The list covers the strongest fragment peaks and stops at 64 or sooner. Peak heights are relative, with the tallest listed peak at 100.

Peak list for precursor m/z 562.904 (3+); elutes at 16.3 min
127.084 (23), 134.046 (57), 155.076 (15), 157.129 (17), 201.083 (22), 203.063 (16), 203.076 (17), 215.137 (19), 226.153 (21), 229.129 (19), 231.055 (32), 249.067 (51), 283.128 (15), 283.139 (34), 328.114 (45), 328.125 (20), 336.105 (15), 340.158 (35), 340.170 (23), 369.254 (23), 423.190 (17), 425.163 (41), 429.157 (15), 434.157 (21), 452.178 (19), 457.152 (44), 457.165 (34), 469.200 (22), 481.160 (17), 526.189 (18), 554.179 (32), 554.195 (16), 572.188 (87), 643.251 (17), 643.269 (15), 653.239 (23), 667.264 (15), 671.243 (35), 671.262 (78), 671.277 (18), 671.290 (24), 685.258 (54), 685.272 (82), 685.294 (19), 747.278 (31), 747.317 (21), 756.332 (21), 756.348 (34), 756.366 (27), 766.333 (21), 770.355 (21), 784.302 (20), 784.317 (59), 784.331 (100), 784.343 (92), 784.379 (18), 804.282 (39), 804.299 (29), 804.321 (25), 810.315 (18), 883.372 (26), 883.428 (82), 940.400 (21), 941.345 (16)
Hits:
1. LPDDEDVVGPGQESDD, probability 0.90
PTMs: none
Theoretical neutral mass: 1685.6904 Da
Bond coverage: 7 of 15
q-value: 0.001
Protein: Syndecan-4 (SDC4, P31431)
Position in protein: 42-57
Order not fixed by the main ion series: L1-D6, P10-E13
Matched peaks:
y1	134.046
y2-H2O	231.055
y2	249.067
internal PGQ	283.139
internal PDD	328.114
y3	336.105
internal GPGQ	340.158
b4-H2O	423.190
internal PDDE	457.152
internal PDDED	572.188
b6-H2O	667.264
internal PDDEDV	671.243
b6	685.272
y7	747.278
a7	756.332
b7-H2O	766.333
b7	784.331
y8	804.299
b8	883.428
b9	940.400

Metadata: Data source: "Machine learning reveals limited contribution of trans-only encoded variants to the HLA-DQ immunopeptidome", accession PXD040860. The origin of the sample is Homo sapiens. Sample conditions: run type: fraction series; strain: IHW09031; material: HLA-homozygous B lymphoblastoid cells; medium: RPMI with 15% fetal bovine serum and sodium pyruvate; extract: HLA-DQ-bound peptides (SPVL3 antibody affinity eluate); fraction: RP-HPLC fraction 18. The samples were not digested with a protease. Spectrometer: TripleTOF 5600.